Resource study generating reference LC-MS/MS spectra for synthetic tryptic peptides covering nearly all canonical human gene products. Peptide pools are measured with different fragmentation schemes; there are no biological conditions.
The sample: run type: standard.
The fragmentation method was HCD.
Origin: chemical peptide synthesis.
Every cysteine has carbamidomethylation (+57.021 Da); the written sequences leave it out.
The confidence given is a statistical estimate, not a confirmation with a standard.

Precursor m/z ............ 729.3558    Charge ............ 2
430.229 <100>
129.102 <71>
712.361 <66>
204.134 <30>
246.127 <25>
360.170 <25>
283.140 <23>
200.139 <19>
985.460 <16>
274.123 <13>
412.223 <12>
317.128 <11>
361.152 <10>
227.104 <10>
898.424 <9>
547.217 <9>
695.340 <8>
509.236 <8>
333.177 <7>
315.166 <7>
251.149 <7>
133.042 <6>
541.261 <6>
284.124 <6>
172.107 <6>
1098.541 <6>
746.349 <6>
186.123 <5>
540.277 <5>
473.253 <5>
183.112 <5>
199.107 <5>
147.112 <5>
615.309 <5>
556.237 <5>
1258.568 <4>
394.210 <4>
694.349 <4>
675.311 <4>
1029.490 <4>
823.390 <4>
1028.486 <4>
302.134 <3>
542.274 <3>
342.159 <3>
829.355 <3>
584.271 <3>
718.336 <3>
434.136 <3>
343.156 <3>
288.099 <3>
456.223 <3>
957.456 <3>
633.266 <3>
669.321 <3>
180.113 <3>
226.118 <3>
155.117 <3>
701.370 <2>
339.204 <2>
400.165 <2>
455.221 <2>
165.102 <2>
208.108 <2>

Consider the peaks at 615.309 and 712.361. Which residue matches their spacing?
The match is proline (P): gap 97.052, residue mass 97.053.

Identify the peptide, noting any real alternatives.
#1 AKCLSGEPGQPEGK (prob. 99%)

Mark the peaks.
- 129.102: y1-H2O
- 133.042: Imm-C(cam)
- 147.112: y1
- 183.112: b2-NH3
- 186.123: y2-H2O
- 199.107: internal EP-CO
- 200.139: b2
- 204.134: y2
- 226.118: internal QP
- 227.104: internal EP
- 246.127: internal CL-CO
- 274.123: internal CL
- 283.140: internal PGQ
- 284.124: internal GEP
- 315.166: y3-H2O
- 333.177: y3
- 342.159: b3-H2O
- 360.170: b3
- 361.152: internal CLS
- 412.223: y4-H2O
- 430.229: y4
- 456.223: b4-NH3
- 473.253: b4
- 509.236: internal PGQPE
- 540.277: y5-H2O
- 541.261: y5-NH3
- 542.274: b5-H2O
- 615.309: y6
- 694.349: y7-H2O
- 695.340: y7-NH3
- 712.361: y7
- 746.349: b7
- 823.390: y8-H2O
- 898.424: y9
- 985.460: y10
- 1028.486: b10
- 1029.490: b10 iso1
- 1098.541: y11
- 1258.568: y12

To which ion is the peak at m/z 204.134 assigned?
At m/z 204.134: y2, corresponding to the last 2 residues (GK), charge 1+.